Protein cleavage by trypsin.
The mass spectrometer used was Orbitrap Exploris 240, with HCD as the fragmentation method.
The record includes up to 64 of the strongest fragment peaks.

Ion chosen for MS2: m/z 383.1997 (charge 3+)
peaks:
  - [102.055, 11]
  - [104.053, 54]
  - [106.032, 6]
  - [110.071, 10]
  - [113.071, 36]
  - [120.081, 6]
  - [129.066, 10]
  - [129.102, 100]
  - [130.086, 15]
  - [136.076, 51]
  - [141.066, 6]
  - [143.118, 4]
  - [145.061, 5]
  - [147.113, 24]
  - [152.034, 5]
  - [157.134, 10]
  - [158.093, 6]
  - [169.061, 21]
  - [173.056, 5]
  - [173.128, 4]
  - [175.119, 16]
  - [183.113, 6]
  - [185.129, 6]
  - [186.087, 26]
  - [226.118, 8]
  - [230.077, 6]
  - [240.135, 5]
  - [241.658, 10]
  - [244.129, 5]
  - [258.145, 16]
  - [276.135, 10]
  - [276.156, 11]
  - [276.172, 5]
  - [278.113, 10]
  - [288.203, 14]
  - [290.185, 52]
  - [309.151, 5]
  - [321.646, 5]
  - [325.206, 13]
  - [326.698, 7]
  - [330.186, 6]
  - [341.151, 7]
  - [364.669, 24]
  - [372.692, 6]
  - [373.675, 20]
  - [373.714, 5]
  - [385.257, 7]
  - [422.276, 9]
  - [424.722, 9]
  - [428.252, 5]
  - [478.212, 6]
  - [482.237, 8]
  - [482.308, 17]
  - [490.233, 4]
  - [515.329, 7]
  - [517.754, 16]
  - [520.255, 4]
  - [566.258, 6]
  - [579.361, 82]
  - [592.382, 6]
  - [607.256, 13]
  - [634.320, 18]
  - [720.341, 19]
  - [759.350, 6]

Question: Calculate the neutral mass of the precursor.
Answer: Subtract 1.00728 from the m/z and multiply the result by 3: 1146.577 Da.

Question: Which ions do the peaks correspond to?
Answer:
- imm(E), 102.055
- y1-H2O, 129.102
- y1-NH3, 130.086
- y1, 147.113
- a2, 157.134
- b2, 185.129
- y2-H2O, 258.145
- y2, 276.156
- y7++, 424.722
- b4, 428.252
- y4, 478.212
- y8++, 482.237
- y9++, 517.754
- y5, 607.256
- y6, 720.341

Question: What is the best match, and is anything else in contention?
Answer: {"LADKLESDEK": "firm"}

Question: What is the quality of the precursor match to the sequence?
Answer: With a calculated m/z of 383.1996, the error comes to +0.4 ppm.

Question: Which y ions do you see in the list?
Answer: y1, y2, y4, y5, y6, y7, y8 and y9.

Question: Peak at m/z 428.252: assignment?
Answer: m/z 428.252 = b4; the first 4 residues (LADK), charge 1+.